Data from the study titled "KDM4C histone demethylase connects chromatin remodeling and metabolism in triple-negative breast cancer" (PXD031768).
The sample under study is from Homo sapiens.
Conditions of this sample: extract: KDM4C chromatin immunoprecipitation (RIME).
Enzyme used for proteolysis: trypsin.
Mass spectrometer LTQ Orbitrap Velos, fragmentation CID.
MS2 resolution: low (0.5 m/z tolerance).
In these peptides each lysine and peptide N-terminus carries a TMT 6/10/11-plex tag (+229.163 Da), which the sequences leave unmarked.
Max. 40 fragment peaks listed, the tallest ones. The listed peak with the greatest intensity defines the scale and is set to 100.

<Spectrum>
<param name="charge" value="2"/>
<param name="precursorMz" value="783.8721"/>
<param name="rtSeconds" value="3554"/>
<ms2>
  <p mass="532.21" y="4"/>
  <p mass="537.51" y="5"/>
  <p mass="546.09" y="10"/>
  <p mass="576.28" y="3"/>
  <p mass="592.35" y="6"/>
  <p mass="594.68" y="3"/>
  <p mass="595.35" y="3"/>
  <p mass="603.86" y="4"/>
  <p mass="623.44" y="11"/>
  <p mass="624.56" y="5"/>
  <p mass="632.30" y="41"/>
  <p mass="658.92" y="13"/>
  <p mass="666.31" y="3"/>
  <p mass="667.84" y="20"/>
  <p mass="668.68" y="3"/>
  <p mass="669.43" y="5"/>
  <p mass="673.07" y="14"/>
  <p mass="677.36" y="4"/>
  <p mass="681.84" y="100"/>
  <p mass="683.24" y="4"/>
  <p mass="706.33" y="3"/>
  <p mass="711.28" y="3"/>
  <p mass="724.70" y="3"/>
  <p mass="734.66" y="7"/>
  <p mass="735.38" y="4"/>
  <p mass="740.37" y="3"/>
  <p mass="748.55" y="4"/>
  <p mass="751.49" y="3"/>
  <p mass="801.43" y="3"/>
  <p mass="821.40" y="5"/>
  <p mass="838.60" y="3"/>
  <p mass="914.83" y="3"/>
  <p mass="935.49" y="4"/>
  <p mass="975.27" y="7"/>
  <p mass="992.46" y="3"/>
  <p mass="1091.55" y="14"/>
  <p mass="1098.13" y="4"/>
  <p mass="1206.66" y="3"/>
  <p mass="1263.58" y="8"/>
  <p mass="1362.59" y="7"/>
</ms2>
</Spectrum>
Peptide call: QYANDNGVDGVW
P(correct): 99%
Could also be: none close
Mods: only the fixed ones; Chemical formula: C66[13C]4H100N17[15N]O23; Calculated monoisotopic mass: 1565.7313 Da; Precursor mass error: -1.1 ppm; Organism: Streptococcus sp.; Neutral mass: 1565.730 Da; Peptide ends: one end was not made by the enzyme; Order taken from the database: Q1-A3
Peak labels: 592.35 -> b3+, 632.30 -> y6+, 706.33 -> b4+, 821.40 -> b5+, 935.49 -> b6+, 992.46 -> b7+, 1091.55 -> b8+, 1206.66 -> b9+, 1263.58 -> b10+, 1362.59 -> b11+